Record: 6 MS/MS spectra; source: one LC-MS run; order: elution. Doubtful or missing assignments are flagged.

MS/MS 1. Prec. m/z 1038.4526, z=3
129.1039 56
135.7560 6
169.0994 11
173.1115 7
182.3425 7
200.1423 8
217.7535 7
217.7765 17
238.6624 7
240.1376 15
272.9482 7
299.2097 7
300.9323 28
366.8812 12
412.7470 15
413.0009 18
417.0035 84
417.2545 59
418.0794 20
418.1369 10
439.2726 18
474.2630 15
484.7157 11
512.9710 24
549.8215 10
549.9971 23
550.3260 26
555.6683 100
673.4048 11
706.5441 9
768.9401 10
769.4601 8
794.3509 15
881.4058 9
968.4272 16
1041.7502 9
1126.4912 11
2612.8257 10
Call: unknown

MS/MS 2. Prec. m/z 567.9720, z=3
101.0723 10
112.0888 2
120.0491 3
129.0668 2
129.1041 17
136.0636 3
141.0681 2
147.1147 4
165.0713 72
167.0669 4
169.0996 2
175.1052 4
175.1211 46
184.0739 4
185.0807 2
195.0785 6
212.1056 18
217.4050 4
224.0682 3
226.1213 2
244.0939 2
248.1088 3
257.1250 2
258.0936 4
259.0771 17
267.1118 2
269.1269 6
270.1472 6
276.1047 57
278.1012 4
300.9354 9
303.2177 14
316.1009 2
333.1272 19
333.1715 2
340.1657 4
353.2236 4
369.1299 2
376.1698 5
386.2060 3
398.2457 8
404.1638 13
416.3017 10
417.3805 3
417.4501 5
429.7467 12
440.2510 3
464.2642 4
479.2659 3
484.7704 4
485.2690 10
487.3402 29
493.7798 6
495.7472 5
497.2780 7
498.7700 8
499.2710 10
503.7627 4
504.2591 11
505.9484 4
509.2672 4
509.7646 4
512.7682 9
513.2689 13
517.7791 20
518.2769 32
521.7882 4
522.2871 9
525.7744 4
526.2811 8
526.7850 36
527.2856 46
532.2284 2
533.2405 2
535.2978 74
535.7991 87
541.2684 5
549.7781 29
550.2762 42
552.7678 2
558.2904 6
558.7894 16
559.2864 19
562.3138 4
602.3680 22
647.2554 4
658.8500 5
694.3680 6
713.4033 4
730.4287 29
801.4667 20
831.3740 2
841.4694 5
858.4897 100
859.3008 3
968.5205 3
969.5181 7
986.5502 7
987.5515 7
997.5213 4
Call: no reliable match

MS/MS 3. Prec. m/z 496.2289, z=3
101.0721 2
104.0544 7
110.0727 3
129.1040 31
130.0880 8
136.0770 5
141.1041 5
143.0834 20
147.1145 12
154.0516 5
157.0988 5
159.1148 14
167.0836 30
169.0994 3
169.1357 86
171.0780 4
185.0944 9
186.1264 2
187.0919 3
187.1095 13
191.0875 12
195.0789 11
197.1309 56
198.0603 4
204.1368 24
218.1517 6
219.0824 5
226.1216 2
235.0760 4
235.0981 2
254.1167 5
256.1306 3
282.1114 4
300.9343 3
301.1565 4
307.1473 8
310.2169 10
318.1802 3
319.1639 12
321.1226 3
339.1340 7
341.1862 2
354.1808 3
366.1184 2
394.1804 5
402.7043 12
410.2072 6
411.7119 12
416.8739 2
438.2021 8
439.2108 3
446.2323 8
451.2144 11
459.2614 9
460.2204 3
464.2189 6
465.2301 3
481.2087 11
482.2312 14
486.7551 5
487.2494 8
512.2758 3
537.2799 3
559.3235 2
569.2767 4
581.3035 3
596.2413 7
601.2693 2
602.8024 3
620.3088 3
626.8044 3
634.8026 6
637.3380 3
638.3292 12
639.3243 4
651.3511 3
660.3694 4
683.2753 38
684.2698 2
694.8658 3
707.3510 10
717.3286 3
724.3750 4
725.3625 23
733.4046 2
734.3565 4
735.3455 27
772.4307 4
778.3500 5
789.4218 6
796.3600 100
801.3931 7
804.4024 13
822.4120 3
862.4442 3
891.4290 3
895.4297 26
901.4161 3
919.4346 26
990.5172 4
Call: SMMM(ox)SMGQKPSQK
Confidence: tentative, 45%
Could also be: SMM(ox)MSMGQKPSQK - tentative, 40%; none of these - doubtful, 15%
The doubt is over which residue is modified.
Assignments (top candidate): 129.1040 [y1-H2O], 191.0875 [a2], 147.1145 [y1], 459.2614 [y4], 130.0880 [y1-NH3], 487.2494 [y9-NH3++], 104.0544 [Imm-M], 634.8026 [y11++], 486.7551 [y9-H2O++], 219.0824 [b2], 990.5172 [y9], 772.4307 [y7], 569.2767 [y10++], 602.8024 [y11-CH4SO++], 537.2799 [y10-CH4SO++], 101.0721 [Imm-Q]

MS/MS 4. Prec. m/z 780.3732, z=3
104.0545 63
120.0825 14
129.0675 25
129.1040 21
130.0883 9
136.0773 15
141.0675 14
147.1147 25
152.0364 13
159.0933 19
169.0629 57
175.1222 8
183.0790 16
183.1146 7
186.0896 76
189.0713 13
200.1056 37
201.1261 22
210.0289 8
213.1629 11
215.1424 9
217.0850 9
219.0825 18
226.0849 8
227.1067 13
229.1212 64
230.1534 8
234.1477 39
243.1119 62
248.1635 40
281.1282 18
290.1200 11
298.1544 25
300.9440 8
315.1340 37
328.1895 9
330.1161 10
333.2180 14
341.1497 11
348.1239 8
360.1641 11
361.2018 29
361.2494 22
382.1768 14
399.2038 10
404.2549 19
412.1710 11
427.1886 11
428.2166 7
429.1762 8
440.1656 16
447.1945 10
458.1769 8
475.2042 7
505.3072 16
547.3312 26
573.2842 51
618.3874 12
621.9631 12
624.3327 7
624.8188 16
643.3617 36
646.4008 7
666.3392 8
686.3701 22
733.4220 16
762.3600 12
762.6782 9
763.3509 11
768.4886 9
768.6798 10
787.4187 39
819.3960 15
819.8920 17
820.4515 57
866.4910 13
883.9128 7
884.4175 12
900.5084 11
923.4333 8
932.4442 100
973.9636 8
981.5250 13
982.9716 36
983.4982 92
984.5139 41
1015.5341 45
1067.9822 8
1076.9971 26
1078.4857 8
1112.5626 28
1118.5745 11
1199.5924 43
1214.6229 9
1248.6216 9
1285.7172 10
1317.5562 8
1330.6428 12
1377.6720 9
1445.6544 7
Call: no peptide assigned

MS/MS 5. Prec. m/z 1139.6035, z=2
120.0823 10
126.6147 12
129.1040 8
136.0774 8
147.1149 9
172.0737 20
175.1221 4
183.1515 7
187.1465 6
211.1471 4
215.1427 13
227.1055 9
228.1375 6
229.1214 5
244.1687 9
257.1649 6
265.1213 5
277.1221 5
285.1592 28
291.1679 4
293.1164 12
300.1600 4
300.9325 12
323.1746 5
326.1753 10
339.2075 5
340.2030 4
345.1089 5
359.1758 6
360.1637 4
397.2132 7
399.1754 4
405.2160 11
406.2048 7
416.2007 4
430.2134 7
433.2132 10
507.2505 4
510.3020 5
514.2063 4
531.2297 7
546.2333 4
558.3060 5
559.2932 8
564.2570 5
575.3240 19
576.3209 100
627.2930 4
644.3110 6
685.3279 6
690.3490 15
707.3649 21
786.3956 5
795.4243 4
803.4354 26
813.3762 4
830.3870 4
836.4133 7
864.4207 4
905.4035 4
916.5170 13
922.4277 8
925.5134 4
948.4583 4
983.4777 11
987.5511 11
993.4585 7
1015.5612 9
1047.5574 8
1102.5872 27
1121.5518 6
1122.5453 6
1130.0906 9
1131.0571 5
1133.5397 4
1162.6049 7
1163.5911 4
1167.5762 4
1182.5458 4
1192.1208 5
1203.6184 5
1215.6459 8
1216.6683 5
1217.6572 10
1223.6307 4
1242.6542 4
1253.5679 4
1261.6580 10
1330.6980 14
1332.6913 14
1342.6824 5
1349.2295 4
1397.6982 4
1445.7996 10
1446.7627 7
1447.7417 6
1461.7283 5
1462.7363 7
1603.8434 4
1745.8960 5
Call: unidentified

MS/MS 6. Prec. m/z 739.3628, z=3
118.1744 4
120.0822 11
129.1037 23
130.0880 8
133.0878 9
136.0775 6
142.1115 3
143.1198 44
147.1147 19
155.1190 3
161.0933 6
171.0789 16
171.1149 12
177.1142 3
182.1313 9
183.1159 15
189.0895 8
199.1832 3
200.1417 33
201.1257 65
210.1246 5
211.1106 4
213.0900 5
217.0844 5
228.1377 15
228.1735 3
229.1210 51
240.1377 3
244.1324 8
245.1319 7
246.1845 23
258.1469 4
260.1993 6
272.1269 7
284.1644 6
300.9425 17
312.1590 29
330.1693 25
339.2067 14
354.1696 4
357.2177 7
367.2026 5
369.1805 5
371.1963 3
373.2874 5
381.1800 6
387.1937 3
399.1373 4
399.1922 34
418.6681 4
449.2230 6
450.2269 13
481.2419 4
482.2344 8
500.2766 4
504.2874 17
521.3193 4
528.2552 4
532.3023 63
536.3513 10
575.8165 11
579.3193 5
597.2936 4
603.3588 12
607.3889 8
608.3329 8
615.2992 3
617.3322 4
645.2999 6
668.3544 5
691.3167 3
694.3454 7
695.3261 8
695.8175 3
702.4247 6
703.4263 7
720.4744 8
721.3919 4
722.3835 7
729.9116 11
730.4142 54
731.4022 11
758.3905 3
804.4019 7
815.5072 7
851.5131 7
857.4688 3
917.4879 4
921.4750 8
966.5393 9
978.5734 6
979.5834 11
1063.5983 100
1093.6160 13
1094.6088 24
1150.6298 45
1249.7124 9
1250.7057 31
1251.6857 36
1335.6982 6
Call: unassigned

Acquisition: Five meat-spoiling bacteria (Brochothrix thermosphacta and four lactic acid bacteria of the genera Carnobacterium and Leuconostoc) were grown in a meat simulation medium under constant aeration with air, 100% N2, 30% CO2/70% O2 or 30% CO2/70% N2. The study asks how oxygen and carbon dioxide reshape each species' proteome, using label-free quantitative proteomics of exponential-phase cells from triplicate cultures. Recorded for this sample: material: bacterial cells; medium: meat simulation medium; time: exponential growth phase. The peptides result from digestion with trypsin. These are HCD spectra acquired on Q Exactive HF-X.